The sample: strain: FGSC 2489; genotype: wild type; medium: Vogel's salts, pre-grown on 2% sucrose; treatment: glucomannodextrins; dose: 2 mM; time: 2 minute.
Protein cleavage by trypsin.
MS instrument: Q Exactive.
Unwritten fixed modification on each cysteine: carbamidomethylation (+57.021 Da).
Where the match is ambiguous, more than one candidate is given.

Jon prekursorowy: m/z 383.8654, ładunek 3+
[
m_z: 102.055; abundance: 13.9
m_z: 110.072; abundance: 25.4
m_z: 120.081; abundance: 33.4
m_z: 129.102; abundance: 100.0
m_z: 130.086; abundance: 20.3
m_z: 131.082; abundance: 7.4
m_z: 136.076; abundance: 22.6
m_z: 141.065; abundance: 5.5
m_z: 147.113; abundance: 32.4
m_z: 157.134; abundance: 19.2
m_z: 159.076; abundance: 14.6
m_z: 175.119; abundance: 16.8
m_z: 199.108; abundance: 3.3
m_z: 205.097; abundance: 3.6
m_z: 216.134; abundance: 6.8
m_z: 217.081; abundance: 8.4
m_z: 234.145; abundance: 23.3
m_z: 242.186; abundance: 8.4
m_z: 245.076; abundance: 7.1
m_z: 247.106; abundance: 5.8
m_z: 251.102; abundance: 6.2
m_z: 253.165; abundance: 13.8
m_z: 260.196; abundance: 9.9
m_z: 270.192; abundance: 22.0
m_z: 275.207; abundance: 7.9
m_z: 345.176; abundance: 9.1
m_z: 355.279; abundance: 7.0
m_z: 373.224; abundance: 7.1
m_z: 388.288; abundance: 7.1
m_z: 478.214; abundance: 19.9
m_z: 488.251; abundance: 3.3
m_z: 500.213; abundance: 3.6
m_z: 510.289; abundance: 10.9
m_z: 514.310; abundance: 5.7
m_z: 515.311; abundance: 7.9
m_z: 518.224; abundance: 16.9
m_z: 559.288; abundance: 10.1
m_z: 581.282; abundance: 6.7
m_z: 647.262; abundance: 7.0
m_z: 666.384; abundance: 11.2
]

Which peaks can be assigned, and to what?
129.102 y1-H2O
147.113 y1
234.145 y2
130.086 y1-NH3
478.214 y4
102.055 immonium E
559.288 b5
345.176 y3-H2O
373.224 b3
216.134 y2-H2O
488.251 b4

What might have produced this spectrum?
KMIDAIDESK
Probability: 0.99
Not ruled out: -

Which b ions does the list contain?
b3, b4 and b5.

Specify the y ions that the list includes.
y1, y2 and y4.

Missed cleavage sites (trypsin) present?
The chain stayed uncut after K1, which makes 1.